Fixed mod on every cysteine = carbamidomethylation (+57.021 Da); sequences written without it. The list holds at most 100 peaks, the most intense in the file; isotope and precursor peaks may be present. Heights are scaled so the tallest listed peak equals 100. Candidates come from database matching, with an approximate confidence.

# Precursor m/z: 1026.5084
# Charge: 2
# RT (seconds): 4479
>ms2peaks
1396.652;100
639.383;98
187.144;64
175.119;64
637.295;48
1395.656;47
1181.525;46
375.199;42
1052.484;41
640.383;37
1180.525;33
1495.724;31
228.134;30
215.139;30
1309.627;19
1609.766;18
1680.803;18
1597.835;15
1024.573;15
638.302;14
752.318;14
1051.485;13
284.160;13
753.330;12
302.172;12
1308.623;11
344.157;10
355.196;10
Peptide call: TLSAANVSKEWIDFDAER
P(correct): 99%
Chemical formula: C90H138N24O31 | Monoisotopic mass: 2050.9960 Da | Error: +3.1 ppm | Matched intensity: 52% | Precursor neutral mass: 2051.002 Da
Explained peaks: 175.119 is y1; 187.144 is a2; 215.139 is b2; 284.160 is b3-H2O; 302.172 is b3; 344.157 is internal SAAN; 355.196 is b4-H2O; 375.199 is y3; 637.295 is y5; 638.302 is y5 13C; 752.318 is y6; 1051.485 is y8; 1180.525 is y9; 1181.525 is y9 13C; 1308.623 is y10; 1395.656 is y11

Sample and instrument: The biological source of the sample is Microbacterium sp. Sample details: strain: HG3. Proteins were subjected to digestion with trypsin. Source instrument: Q Exactive HF.